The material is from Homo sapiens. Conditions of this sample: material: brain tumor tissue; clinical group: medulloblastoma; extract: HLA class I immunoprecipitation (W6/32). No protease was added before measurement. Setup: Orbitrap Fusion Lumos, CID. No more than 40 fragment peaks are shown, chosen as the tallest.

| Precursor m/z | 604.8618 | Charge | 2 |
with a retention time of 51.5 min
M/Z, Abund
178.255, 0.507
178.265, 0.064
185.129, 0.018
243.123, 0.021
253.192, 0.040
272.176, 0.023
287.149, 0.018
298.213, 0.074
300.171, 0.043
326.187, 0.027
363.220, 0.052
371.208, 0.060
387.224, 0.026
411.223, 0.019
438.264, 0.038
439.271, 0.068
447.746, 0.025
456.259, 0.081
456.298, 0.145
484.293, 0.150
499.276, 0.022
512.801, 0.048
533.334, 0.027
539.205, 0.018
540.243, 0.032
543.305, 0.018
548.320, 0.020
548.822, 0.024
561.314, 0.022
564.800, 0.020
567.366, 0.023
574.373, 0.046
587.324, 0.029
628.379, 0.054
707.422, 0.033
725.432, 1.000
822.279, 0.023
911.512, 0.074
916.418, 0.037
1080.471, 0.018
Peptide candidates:
  IALWPPVREK 99%
Modifications: none
Molecular formula: C58H93N15O13
Theoretical neutral mass: 1207.7077 Da
Share of listed intensity explained: 62%
Backbone bonds with an ion: 5 of 9
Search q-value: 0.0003
From protein: TRPM8 channel-associated factor 1 (TCAF1, Q9Y4C2)
Residues: 800-809
Species: Homo sapiens
Neutral mass: 1207.709 Da
Order not shown by the fragments: P6-K10
Fragment annotation: 185.129: b_2; 272.176: internal-LW-CO; 298.213: b_3; 300.171: internal-LW; 363.220: y_6²⁺; 371.208: internal-ALW; 447.746: y_7-NH3²⁺; 456.259: y_7²⁺; 456.298: a_4; 484.293: b_4; 512.801: y_8²⁺; 548.320: y_9²⁺; 548.822: y_9²⁺+i; 628.379: y_5; 707.422: y_6-H2O; 725.432: y_6; 911.512: y_7